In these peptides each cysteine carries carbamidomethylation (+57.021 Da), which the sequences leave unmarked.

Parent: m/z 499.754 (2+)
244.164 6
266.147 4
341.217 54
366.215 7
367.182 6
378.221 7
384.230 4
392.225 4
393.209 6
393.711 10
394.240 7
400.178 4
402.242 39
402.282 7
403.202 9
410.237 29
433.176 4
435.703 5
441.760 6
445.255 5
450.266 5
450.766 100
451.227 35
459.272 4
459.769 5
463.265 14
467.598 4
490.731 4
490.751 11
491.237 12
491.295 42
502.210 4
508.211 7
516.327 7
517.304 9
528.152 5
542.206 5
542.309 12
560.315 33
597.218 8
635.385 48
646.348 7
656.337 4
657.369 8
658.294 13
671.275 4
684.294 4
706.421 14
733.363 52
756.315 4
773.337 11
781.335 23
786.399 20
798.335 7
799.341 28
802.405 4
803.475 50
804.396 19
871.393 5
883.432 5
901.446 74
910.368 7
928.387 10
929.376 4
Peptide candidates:
1. PPAPKS[+79.9663]PPK - 0.99
Bonds covered: 6 of 8
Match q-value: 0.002
Protein's organism: Homo sapiens
Specificity: one end was not made by the enzyme
Residues whose order the peaks leave open: P4-K5, P8-K9
Ion assignments:
244.164,y2
341.217,y3
508.211,y4
733.363,y6
367.182,y6++
804.396,y7
901.446,y8
451.227,y8++
266.147,b3
491.295,b5
658.294,b6
410.237,y4-H3PO4
635.385,y6-H3PO4
706.421,y7-H3PO4
786.399,y7-H2O
803.475,y8-H3PO4
883.432,y8-H2O
402.242,y8-H3PO4++
560.315,b6-H3PO4
657.369,b7-H3PO4
450.766,p-H3PO4++
490.751,p-H2O++
491.237,p-NH3++
394.240,int PAPK

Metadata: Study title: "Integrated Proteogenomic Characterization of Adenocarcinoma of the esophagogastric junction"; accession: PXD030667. Species sampled: Homo sapiens. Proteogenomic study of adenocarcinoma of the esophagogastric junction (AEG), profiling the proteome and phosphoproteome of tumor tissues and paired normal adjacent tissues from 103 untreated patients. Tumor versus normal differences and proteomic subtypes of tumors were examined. The digesting enzyme was trypsin. The instrument in this experiment was autoflex.